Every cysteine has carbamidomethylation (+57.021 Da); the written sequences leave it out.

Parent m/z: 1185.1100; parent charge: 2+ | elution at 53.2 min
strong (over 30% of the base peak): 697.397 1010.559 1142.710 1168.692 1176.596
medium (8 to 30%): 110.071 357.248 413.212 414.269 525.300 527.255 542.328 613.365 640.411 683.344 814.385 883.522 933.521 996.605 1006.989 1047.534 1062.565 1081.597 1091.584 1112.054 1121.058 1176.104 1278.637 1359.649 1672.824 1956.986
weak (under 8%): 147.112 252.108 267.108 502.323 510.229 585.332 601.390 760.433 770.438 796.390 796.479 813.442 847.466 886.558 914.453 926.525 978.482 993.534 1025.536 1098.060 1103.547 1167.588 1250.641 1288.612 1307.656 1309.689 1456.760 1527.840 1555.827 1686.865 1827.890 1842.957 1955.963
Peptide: IRGAALDVHESEPFSFAQGPLK
Est. probability: 99%
Modified residues: none; Molecular formula: C107H165N29O32; Precursor error: -5.1 ppm; Bonds covered: 11 of 21; Protein match: C-terminal-binding protein 2 (CTBP2, P56545); Residues: 290-311; Organism: Homo sapiens
Peak identities:
1176.596,prec-NH3(2+)
697.397,b7
414.269,y4
1176.104,prec-H2O(2+)
1278.637,b12
1112.054,b21(2+)
1091.584,y10
110.071,immonium H
357.248,y3
613.365,y6
1062.565,b10
542.328,y5
1672.824,y15
525.300,y5-NH3
933.521,b9
1006.989,b19(2+)
914.453,b17(2+)
267.108,internal-HE
1307.656,y12
847.466,y8
796.390,b15-H2O(2+)
147.112,y1
760.433,y7
978.482,b18(2+)
1827.890,b17
1250.641,a12
1103.547,b21-NH3(2+)
1955.963,b18

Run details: The material is from Homo sapiens. Recorded for this sample: strain: HEK293; material: cells; extract: total proteome; method: SILAC labelling; fraction: 14. Cleaved with trypsin. For these spectra the fragmentation method was HCD.